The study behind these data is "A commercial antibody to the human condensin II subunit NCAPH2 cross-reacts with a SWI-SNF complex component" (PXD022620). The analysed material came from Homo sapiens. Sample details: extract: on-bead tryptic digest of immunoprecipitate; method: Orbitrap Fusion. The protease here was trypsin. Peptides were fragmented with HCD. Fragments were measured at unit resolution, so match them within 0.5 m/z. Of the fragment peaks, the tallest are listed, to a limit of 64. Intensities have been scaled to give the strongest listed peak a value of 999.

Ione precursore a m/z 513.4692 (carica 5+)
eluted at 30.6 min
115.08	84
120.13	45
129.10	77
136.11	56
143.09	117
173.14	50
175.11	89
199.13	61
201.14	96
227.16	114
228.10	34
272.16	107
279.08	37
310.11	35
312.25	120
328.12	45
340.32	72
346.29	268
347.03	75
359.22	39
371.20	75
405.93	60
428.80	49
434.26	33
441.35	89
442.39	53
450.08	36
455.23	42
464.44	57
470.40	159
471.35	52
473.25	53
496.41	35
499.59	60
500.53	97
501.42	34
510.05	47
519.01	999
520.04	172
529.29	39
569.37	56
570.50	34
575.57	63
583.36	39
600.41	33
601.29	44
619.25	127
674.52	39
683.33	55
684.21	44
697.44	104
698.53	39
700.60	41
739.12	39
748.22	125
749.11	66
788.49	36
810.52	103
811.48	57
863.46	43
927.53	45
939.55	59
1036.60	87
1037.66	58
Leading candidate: AAEVVKNTNAAEESLPEIQKEHR
Estimated confidence: 0.99
Monoisotopic mass: 2562.3038 Da
Bond coverage: 14 of 22
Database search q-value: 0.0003
Species: Homo sapiens
Measured neutral mass: 2562.310 Da
Residues the ladder does not order: V5-N9, E13-L15
Assignments:
- 115.08: a2
- 143.09: b2
- 175.11: y1
- 272.16: b3
- 312.25: y2
- 371.20: b4
- 441.35: y3
- 470.40: b5 or y7++
- 519.01: y8++
- 569.37: y4
- 683.33: y11++
- 697.44: y5
- 698.53: y5 M+1
- 748.22: y12++
- 810.52: y6
- 811.48: y6 M+1
- 927.53: b9
- 939.55: y7
- 1036.60: y8
- 1037.66: y8 M+1